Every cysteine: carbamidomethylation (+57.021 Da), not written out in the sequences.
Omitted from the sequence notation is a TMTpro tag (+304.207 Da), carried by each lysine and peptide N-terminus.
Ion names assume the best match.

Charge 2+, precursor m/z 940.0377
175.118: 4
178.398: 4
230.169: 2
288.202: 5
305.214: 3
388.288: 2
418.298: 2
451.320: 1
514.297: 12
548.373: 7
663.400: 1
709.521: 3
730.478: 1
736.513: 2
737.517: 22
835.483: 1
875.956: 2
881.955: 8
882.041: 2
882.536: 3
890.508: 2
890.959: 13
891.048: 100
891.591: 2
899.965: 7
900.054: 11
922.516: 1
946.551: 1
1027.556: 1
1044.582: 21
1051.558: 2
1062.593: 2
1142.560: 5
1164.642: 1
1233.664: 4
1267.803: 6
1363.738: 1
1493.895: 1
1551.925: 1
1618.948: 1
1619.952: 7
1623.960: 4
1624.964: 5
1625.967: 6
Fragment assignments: 175.118 = y1; 288.202 = y2; 305.214 = tag ion; 514.297 = y4; 709.521 = a1; 737.517 = b1; 890.508 = y8-H3PO4; 891.048 = precursor-H3PO4²⁺; 891.591 = b3; 1044.582 = y10-H3PO4; 1142.560 = y10; 1267.803 = b7-H3PO4; 1493.895 = b9-H3PO4
Peptide candidates:
* KPGPPLS(+79.97)PEIR: very strong, 99%
Modified residues: phosphorylation on S7; Monoisotopic mass: 1878.0625 Da; Error: -0.9 ppm; Share of listed intensity explained: 63%; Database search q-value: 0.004; Order not shown by the fragments: P2-G3, P4-S7, P8-E9

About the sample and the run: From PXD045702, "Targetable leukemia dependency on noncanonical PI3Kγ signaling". The origin of the sample is Homo sapiens. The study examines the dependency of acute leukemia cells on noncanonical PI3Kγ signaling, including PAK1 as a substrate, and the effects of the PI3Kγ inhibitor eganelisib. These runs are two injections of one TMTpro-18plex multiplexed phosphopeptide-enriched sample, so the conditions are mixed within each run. The sample: extract: phosphopeptide enrichment (Fe-NTA). The protein sample was treated with trypsin for digestion. Spectra from Orbitrap Fusion Lumos, fragmentation method HCD.